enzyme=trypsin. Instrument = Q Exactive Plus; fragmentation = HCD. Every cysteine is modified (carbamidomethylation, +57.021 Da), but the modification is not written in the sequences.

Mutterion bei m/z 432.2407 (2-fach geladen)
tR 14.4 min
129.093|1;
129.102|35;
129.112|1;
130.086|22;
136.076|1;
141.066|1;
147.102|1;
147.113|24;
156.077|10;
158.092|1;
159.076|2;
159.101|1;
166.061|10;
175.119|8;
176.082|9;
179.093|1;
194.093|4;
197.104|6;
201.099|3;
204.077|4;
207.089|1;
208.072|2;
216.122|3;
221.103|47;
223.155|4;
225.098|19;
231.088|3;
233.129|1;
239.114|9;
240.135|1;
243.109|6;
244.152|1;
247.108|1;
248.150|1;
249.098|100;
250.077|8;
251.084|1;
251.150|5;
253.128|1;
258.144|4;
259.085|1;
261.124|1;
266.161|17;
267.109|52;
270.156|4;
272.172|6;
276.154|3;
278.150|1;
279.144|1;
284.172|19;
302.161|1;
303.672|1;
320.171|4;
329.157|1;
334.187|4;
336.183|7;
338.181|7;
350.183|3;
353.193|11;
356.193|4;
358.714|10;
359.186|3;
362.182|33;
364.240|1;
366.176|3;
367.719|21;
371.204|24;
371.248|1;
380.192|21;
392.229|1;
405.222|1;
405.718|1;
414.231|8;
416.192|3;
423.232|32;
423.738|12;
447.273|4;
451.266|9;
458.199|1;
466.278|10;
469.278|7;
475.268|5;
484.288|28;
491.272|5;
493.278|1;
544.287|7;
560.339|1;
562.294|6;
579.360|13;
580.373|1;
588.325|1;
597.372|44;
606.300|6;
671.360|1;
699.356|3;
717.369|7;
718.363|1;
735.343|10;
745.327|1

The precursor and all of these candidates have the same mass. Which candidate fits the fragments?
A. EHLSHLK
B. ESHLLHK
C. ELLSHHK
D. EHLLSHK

Choice D, EHLLSHK.

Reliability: very strong, 99%
Peak identities:
y1-18 129.102
y1-17 130.086
y1 147.113
int SH-28 197.104
int SH-18 207.089
int HL-28 223.155
int SH 225.098
a2 239.114
b2-18 249.098
int HL 251.150
y2-18 266.161
b2 267.109
y2 284.172
int LSH-18 320.171
int LSH 338.181
b6-18^2 350.183
y3-18 353.193
y6-18^2 358.714
b6^2 359.186
b3-18 362.182
y6^2 367.719
y3 371.204
b3 380.192
p-18^2 423.232
int HLLS 451.266
y4-18 466.278
b4-18 475.268
y4 484.288
b4 493.278
b5-18 562.294
y5-18 579.360
y5 597.372
b6-18 699.356
b6 717.369